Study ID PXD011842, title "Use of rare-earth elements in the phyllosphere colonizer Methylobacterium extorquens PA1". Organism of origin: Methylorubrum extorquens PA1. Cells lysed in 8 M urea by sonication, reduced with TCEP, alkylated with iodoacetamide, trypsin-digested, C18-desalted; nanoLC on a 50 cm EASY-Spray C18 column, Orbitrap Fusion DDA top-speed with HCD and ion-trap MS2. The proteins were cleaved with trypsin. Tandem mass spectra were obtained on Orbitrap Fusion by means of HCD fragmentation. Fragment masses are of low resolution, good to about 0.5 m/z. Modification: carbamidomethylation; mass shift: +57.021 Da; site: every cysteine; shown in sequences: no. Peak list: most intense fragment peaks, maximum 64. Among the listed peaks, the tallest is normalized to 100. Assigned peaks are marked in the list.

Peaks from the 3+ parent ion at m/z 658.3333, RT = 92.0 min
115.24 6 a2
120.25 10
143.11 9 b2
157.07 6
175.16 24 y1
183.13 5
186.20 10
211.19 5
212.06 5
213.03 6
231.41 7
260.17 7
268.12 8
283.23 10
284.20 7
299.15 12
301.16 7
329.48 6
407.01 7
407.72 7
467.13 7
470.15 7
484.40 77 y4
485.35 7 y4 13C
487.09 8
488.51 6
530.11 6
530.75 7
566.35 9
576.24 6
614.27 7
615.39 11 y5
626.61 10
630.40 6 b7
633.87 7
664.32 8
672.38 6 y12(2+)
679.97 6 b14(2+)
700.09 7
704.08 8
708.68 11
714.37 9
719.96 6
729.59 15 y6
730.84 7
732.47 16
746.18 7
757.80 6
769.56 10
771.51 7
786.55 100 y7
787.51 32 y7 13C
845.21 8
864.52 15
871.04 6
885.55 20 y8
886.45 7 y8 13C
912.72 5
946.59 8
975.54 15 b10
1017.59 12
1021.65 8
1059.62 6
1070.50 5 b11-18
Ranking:
1. AASVDGEMVDLVGNMPLVR, 99%
Chemical formula: C83H141N23O28S2
Calculated mass: 1971.9758 Da
Mass error: +1.2 ppm
Bonds covered: 9 of 18
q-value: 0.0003
Measured neutral mass: 1971.978 Da
Order not shown by the fragments: S3-E7, M8-D10, P16-V18